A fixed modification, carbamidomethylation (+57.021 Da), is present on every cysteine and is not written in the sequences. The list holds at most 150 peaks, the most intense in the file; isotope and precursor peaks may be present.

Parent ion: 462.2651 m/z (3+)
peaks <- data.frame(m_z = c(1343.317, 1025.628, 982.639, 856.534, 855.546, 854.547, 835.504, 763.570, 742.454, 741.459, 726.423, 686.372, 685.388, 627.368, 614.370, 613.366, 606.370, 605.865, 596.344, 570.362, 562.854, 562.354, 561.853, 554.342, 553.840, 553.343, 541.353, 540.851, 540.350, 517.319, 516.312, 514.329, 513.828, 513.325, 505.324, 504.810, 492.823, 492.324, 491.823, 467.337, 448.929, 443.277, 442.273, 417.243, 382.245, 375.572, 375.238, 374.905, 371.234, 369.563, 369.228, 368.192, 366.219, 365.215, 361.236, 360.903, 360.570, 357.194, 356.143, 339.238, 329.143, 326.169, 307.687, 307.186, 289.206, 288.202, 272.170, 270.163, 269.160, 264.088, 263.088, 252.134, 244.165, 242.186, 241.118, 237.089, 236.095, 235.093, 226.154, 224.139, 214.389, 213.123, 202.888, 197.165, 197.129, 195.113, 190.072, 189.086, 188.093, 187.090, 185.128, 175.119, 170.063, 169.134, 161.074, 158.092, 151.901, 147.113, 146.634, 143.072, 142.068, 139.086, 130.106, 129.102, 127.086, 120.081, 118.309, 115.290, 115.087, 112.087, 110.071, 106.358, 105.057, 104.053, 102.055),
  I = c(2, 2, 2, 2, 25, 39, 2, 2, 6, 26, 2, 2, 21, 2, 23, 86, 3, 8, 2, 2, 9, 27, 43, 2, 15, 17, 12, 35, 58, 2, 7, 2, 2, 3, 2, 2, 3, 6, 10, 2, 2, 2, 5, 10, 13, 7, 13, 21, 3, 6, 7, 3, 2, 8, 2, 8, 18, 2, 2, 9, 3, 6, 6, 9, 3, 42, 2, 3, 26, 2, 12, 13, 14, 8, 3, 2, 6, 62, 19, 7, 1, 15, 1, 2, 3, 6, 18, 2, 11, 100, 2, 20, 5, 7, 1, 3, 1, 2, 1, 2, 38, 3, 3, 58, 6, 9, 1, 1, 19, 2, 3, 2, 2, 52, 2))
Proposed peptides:
1. [+43.0058]-MMPKLKPVELR (99%)
Formula: C61H109N17O15S2 | Theoretical neutral mass: 1383.7730 Da | Matched intensity: 42% | From protein: DNA-dependent protein kinase catalytic subunit (PRKDC, P78527) | Residues: 2442-2452 | Measured neutral mass: 1383.773 Da | Residues the ladder does not order: none
Ions assigned: 613.366 is y5 | 540.350 is y9^2 | 104.053 is imm M | 288.202 is y2 | 854.547 is y7 | 540.851 is y9^2+i | 741.459 is y6 | 855.546 is y7+i | 614.370 is y5+i | 175.119 is y1 | 360.570 is y9^3 | 541.353 is y9^2+2i | 491.823 is y8^2 | 417.243 is y3 | 307.186 is y5^2 | 339.238 is internal PKL | 360.903 is y9^3+i | 605.865 is y10^2 | 516.312 is y4 | 307.687 is y5^2+i | 326.169 is internal PVE | 492.324 is y8^2+i | 289.206 is y2+i | 371.234 is y6^2 | 606.370 is y10^2+i | 158.092 is y1-NH3 | 492.823 is y8^2+2i | 517.319 is y4+i | 596.344 is y5-NH3 | 105.057 is imm M+i | 467.337 is internal PKLK | 982.639 is y8 | 361.236 is y9^3+2i | 102.055 is imm E | 357.194 is internal MPK | 112.087 is imm R-NH3

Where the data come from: The sample analysed here came from Homo sapiens. The sample: strain: LoVo. Peptides were produced with trypsin as the protease. Fragmentation | HCD.